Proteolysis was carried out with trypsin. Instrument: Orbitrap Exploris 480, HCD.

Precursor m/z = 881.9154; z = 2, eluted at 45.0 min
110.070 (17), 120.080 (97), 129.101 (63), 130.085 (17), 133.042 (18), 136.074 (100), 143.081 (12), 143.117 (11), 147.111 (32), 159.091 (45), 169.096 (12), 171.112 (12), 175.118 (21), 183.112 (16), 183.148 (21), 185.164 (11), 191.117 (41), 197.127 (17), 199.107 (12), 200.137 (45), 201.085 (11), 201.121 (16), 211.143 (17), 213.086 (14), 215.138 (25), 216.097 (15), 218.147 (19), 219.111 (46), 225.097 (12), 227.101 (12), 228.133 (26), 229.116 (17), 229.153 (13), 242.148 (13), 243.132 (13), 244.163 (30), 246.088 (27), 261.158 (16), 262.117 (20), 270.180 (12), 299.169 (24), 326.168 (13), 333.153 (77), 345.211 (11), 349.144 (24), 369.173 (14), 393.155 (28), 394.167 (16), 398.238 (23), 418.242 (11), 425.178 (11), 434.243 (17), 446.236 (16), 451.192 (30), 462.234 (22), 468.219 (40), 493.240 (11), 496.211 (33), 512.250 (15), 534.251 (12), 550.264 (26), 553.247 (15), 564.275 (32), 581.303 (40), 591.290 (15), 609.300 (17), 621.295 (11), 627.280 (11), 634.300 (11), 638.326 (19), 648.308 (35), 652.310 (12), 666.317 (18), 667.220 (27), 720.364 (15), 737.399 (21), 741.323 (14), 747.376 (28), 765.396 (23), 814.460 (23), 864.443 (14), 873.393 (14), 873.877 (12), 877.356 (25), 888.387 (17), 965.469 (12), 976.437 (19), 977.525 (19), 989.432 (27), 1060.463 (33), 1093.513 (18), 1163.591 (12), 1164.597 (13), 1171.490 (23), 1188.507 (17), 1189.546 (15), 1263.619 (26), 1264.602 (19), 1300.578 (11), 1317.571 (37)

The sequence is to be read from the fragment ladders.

With m/z 881.9154 and charge 2+, the precursor has a neutral mass of 1761.816 Da.

From a start of water plus a proton (19.018), the y ions read from the C-terminal end:
y1 147.111: +128.093 = K
y2 218.147: +71.036 = A
y4 512.250: +294.103 = a gap that may be F + M(+15.99), or M + Y (this step gives no order)
y5 627.280: +115.030 = D
y6 741.323: +114.043 = N
y7 888.387: +147.064 = F
y8 989.432: +101.045 = T
y9 1060.463: +71.031 = A
y11 1317.571: +257.108 = a gap that may be A + W, or E + Q (this step gives no order)
Gap between the last y ion and the whole peptide (MH+): 445.25 = an unresolved gap

b ladder as read from the N-terminus, with a proton (1.007) as the base:
b2 219.111: +218.104 = a gap that may be A + F (this step gives no order)
b3 333.153: +114.042 = N
b4 446.236: +113.083 = L/I

What the steps support is <218.104>NL<257.108>ATFND<294.103>AK; they leave the rest open. L = Leu or Ile.

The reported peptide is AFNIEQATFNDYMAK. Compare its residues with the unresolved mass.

Gap 218.104 -> AF (218.106)
Gap 257.108 -> EQ (257.101)
Gap 294.103 -> YM (294.104)
Peptide mass: 1761.803 Da (calculated).

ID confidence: very likely
Fragment annotation: 136.07 [immonium Y] | 120.08 [immonium F] | 333.15 [b3] | 129.10 [y1-H2O] | 219.11 [b2] | 200.14 [y2-H2O] | 191.12 [a2] | 1317.57 [y11] | 1060.46 [y9] | 147.11 [y1] | 989.43 [y8] | 1171.49 [y10-NH3] | 218.15 [y2] | 130.09 [y1-NH3] | 888.39 [y7] | 201.12 [y2-NH3] | 446.24 [b4] | 512.25 [y4] | 741.32 [y6] | 873.39 [parent-NH3^2] | 627.28 [y5] | 418.24 [a4]